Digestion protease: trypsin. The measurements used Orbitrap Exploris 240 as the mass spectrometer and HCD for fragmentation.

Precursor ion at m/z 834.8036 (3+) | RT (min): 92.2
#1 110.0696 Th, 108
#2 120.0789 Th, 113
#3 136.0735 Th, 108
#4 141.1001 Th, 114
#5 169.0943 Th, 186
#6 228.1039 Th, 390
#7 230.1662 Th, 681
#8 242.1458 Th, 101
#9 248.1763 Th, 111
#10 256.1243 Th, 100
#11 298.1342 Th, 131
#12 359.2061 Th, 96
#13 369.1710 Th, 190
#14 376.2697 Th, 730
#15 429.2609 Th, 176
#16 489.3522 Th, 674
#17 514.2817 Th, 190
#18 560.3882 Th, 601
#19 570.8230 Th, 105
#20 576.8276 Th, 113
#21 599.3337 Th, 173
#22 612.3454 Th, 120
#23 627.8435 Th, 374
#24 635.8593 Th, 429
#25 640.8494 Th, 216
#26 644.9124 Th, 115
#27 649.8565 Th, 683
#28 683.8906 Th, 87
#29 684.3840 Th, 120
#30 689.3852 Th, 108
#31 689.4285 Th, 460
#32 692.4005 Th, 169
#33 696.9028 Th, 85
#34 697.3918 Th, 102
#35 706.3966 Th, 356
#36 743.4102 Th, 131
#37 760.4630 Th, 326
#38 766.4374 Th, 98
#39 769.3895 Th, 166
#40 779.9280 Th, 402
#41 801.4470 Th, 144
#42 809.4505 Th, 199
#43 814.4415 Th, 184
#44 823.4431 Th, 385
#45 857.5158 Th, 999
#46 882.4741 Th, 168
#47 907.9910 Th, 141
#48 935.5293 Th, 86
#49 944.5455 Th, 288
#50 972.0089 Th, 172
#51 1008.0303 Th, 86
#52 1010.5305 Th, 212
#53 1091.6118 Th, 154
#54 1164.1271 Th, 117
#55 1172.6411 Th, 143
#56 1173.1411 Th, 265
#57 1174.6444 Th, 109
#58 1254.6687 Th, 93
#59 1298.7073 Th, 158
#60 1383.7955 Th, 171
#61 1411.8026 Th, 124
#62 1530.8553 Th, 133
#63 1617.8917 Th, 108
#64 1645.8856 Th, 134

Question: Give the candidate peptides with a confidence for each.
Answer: [TMT6plex]-EAERALQLGTLFSPAEALK[TMT6plex], probability 0.99

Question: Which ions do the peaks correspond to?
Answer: {"857.5158": "y6", "376.2697": "y1", "649.8565": "b10++", "230.1662": "tag ion", "489.3522": "y2", "560.3882": "y3", "689.4285": "y4", "779.9280": "b12++", "823.4431": "b13++", "706.3966": "b11++", "760.4630": "y5", "944.5455": "y7", "640.8494": "b10-H2O++", "1010.5305": "b7-NH3", "369.1710": "int. PAEA", "514.2817": "b7++", "169.0943": "int. PA", "814.4415": "b13-H2O++", "429.2609": "y6++", "599.3337": "b9++", "972.0089": "b16++", "882.4741": "b6-NH3", "769.3895": "b5-NH3", "1298.7073": "b10", "1091.6118": "y8", "1645.8856": "b13", "298.1342": "int. PAE", "141.1001": "int. PA-CO", "120.0789": "F immonium", "1617.8917": "a13", "570.8230": "b8++", "697.3918": "b11-H2O++", "242.1458": "int. LQ", "256.1243": "int. SPA", "359.2061": "b1"}

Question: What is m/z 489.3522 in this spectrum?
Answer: At m/z 489.3522: y2, corresponding to the last 2 residues (LK), charge 1+.